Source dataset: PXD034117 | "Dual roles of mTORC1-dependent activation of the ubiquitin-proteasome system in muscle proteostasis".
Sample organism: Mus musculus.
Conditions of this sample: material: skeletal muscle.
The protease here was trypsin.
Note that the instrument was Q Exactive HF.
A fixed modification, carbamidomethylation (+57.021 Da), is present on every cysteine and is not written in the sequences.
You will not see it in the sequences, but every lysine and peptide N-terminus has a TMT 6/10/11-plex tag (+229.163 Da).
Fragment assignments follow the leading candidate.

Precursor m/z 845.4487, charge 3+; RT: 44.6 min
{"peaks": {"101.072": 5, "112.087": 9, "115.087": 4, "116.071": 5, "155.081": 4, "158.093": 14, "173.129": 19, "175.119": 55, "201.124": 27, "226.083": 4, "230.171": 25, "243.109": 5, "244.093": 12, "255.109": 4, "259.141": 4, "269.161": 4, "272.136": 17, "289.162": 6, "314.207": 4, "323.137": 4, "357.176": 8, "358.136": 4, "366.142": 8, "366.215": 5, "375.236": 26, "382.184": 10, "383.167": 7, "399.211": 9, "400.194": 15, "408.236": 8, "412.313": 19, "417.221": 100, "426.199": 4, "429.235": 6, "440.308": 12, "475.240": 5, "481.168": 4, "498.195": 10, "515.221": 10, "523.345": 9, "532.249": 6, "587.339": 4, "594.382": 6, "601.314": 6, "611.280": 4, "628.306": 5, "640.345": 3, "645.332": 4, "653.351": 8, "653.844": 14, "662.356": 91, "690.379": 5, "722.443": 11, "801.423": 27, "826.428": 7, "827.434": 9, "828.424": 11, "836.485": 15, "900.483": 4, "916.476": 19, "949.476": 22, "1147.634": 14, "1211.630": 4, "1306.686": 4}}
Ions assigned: 175.119 (y1 +R) | 375.236 (y3 +VT) | 690.379 (y6 +VTD) | 916.476 (y8 +PE) | 662.356 (y12++) | 440.308 (b2 +PI) | 587.339 (b3 +M[Oxidation]) | 900.483 (b6 +AQN) | 1211.630 (b9 +PVD) | 158.093 (y1-NH3) | 259.141 (y2-NH3) | 1306.686 (y12-NH3) | 653.351 (y12-H2O++) | 653.844 (y12-NH3++) | 523.345 (b3-CH4SO) | 594.382 (b4-CH4SO) | 722.443 (b5-CH4SO) | 836.485 (b6-CH4SO) | 1147.634 (b9-CH4SO) | 412.313 (a2) | 408.236 (PPGR internal) | 426.199 (NPVD internal) | 101.072 (Q immonium) | 112.087 (R-NH3 immonium) | 230.171 (intact tag)
Possible peptides:
#1 PIM[Oxidation]AQNPVDPPGRPEVTDVTR (90%)
Modifications: oxidation on M3; Calculated monoisotopic mass: 2533.3162 Da; Share of listed intensity explained: 48%; Protein match: Titin (Ttn, A2ASS6); Taxon: Mus musculus; Observed mass: 2533.324 Da; Residues the ladder does not order: P1-I2, A4-N6, P7-D9, P10-R13, P14-E15, V16-D18, V19-T20